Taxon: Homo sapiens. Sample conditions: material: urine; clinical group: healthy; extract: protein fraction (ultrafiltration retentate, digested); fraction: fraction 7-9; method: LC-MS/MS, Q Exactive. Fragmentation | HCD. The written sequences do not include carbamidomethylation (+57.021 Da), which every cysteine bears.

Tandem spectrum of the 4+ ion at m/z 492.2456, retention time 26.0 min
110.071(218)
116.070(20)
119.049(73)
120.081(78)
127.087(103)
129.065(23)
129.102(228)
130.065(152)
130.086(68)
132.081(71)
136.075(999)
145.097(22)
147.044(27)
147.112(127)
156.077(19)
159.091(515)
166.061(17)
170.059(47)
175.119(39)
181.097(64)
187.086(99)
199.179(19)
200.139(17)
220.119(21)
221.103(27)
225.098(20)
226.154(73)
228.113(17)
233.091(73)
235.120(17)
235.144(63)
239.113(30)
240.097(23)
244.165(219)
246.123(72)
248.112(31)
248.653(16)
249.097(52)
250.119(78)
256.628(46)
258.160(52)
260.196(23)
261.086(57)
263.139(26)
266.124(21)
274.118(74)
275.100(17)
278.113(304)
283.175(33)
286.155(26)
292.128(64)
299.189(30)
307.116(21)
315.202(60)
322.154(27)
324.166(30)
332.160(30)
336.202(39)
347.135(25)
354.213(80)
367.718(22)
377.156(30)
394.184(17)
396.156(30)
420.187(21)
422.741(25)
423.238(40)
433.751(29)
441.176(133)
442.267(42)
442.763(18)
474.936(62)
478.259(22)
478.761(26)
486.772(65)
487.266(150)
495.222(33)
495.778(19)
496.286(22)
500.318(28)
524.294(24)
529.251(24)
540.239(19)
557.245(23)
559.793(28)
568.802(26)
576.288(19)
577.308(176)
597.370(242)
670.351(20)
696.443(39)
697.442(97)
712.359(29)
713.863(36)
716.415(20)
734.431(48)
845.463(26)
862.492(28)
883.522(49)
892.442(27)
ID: YNYVSWYQQHPGKAPK
Confidence: near certain
PTMs: none
Elemental formula: C93H128N24O24
Calculated mass: 1964.9533 Da
Observed mass: 1964.953 Da
Residues whose order the peaks leave open: Y1-N2, G12-K13
Fragment assignments: {"110.071": "immonium H", "129.102": "y1-H2O", "130.086": "y1-NH3", "136.075": "immonium Y", "147.112": "y1", "159.091": "immonium W", "200.139": "internal KA", "226.154": "y2-H2O", "235.120": "internal HP", "235.144": "internal YV-CO", "244.165": "y2", "246.123": "internal SW-CO", "250.119": "a2", "261.086": "b2-NH3", "263.139": "internal YV", "266.124": "internal QH", "274.118": "internal SW", "278.113": "b2", "283.175": "internal PGK", "292.128": "internal YQ", "299.189": "y6 2+", "315.202": "y3", "354.213": "internal PGKA", "367.718": "y7 2+", "394.184": "internal QQH", "420.187": "internal YQQ", "423.238": "y8-NH3 2+", "441.176": "b3", "487.266": "y9-NH3 2+", "495.778": "y9 2+", "500.318": "y5", "540.239": "b4", "557.245": "internal YQQH", "577.308": "y10 2+", "597.370": "y6", "670.351": "y11 2+", "713.863": "y12 2+", "734.431": "y7", "845.463": "y8-NH3", "862.492": "y8"}